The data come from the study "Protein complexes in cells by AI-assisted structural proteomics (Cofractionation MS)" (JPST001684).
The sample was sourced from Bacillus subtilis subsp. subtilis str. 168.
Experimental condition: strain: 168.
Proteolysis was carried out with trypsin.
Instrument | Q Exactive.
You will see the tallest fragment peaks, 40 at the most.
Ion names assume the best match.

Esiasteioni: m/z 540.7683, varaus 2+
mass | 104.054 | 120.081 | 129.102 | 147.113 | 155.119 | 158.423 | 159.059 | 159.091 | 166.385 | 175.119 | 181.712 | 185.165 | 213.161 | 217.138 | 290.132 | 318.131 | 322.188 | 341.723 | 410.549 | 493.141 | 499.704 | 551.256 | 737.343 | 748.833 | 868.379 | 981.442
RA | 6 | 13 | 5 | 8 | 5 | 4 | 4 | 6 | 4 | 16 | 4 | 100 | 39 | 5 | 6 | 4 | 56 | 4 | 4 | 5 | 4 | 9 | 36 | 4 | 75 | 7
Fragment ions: Imm-M = 104.05 | Imm-F = 120.08 | Imm-W = 159.09 | y1 = 175.12 | a2 = 185.17 | b2 = 213.16 | y2 = 322.19 | y4 = 551.26 | y5 = 737.34 | y6 = 868.38
Best hit: VIMWNDFR - 99%
Monoisotopic mass: 1079.5222 Da
Mass error: -0.2 ppm
Share of listed intensity explained: 82%
Bond coverage: 5 of 7
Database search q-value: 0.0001
Organism: Bacillus subtilis
Measured neutral mass: 1079.522 Da